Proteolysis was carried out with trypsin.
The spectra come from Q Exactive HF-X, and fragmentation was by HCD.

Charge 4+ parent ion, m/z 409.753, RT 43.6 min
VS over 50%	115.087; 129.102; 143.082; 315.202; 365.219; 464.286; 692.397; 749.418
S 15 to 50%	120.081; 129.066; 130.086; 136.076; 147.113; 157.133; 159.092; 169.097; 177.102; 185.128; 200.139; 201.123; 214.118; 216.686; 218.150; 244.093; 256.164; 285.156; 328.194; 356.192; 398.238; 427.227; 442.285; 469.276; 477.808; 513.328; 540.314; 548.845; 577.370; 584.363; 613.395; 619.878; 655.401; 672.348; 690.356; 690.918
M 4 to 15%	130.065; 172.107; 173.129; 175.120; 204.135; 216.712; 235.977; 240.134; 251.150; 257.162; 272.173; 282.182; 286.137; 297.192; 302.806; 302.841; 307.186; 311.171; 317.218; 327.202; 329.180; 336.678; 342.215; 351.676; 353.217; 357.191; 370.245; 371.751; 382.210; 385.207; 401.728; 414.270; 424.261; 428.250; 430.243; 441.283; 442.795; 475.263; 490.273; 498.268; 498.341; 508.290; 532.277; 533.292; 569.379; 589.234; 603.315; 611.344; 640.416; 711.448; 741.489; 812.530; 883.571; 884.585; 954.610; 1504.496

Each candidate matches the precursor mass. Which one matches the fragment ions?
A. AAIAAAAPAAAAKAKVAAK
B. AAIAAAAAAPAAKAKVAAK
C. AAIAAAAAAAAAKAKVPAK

Option C, AAIAAAAAAAAAKAKVPAK.

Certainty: 0.99
Ion assignments: a2 115.087; y1-H2O 129.102; y1-NH3 130.086; b2 143.082; y1 147.113; y2-H2O 200.139; y2-NH3 201.123; int(AAA) 214.118; y2 218.150; b3 256.164; int(AAAA) 285.156; y3-H2O 297.192; y3 315.202; b4 327.202; int(AAAK) 342.215; a5 370.245; b5 398.238; y4 414.270; a6 441.283; y9²⁺ 442.285; b6 469.276; y10²⁺ 477.808; y11²⁺ 513.328; b7 540.314; y12²⁺ 548.845; y13²⁺ 584.363; b8 611.344; y6 613.395; y14²⁺ 619.878; y15²⁺ 655.401; y16²⁺ 690.918; y7 741.489; y8 812.530; y9 883.571; y10 954.610
Probably co-isolated: AGDLVFAK/2 at m/z 410.73, with b2 129.066; b3 244.093; y3 365.219; y4 464.286; y5 577.370; b6 603.315; y6 692.397; y7 749.418